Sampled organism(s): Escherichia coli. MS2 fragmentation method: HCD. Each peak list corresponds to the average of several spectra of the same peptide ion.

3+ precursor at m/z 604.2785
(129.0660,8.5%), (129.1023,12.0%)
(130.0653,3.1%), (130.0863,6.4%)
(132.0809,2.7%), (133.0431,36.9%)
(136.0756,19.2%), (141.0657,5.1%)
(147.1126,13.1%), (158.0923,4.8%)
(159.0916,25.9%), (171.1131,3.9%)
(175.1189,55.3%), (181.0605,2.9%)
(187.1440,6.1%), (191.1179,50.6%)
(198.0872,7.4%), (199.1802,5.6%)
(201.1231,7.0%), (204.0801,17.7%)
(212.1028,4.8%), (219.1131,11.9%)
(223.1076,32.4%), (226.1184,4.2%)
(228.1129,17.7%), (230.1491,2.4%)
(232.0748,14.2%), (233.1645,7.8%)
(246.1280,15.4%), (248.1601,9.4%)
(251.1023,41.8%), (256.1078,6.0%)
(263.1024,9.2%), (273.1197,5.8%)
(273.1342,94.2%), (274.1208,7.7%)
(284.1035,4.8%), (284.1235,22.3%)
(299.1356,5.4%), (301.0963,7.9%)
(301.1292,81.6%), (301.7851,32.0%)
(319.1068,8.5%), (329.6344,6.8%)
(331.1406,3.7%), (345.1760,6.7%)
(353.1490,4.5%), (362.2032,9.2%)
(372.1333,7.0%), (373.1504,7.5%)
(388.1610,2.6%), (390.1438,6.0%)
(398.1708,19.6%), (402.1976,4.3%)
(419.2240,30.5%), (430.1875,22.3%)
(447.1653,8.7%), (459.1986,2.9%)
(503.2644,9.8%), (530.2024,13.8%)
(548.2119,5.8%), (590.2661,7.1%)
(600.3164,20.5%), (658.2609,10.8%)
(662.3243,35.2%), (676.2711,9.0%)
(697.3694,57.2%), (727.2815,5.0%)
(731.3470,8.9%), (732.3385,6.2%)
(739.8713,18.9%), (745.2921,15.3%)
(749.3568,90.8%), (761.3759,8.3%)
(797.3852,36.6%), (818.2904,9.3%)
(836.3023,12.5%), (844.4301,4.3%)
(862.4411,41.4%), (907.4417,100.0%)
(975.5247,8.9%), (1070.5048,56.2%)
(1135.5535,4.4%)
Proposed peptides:
* C(cam)ASAGTQC(cam)LISGWGNTK, probability 0.99
Mods: carbamidomethylation on C1 and carbamidomethylation on C8
Molecular formula: C74H119N23O26S2
Bonds covered: 14 of 16
Order not shown by the fragments: C1-A2, G12-W13
Identified fragments:
129.1023 y1-H2O
130.0863 y1-NH3
133.0431 a1
147.1126 y1
159.0916 Imm-W
204.0801 a2
230.1491 y2-H2O
232.0748 b2
248.1601 y2
273.1197 int GNT
301.0963 b3-H2O
301.1292 int GWG
319.1068 b3
331.1406 int SGW
345.1760 y3-NH3
362.2032 y3
372.1333 b4-H2O
388.1610 int SGWG
390.1438 b4
402.1976 y4-NH3
419.2240 y4
447.1653 b5
459.1986 int WGNT
530.2024 b6-H2O
548.2119 b6
658.2609 b7-H2O
662.3243 y6
676.2711 b7
731.3470 y7-H2O
732.3385 y7-H2O iso1
749.3568 y7
818.2904 b8-H2O
836.3023 b8
844.4301 y8-H2O
862.4411 y8
975.5247 y9
1135.5535 y10